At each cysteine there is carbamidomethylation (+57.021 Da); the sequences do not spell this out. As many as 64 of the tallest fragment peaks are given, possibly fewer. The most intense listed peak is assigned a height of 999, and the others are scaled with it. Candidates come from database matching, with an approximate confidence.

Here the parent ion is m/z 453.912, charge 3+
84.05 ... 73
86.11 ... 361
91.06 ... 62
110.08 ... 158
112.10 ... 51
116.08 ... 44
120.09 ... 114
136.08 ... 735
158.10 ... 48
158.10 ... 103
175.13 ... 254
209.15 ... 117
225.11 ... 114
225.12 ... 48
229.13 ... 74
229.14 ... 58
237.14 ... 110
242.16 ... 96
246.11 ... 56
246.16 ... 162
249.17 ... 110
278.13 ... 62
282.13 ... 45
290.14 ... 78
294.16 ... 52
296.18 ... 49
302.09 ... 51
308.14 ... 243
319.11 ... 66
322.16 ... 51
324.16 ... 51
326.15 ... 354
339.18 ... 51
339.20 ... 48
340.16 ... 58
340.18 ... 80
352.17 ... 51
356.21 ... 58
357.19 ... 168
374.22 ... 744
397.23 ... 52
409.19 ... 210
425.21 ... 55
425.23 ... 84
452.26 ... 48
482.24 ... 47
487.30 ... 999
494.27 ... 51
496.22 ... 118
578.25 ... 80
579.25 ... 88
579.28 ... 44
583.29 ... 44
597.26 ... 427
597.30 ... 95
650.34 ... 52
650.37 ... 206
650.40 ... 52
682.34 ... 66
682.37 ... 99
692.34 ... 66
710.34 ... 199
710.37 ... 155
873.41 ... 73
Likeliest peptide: TSHVGDLYLQAR - 0.90
Modifications: none
Formula: C59H94N18O19
Monoisotopic mass: 1358.6943 Da
Explained intensity: 47%
Cleavages seen: 6 of 11
Fragment assignments:
158.10	y1-NH3
229.13	y2-NH3
290.14	b6-H2O^2
294.16	int HVG
308.14	b3-H2O
326.15	b3
357.19	y3-NH3
374.22	y3
409.19	int HVGD
482.24	b5
487.30	y4
579.25	b6-H2O
597.26	b6
650.37	y5
692.34	b7-H2O
710.34	b7
873.41	b8

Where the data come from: Experimental condition: organism: Helicobacter pylori. Enzymatic digestion was performed using trypsin.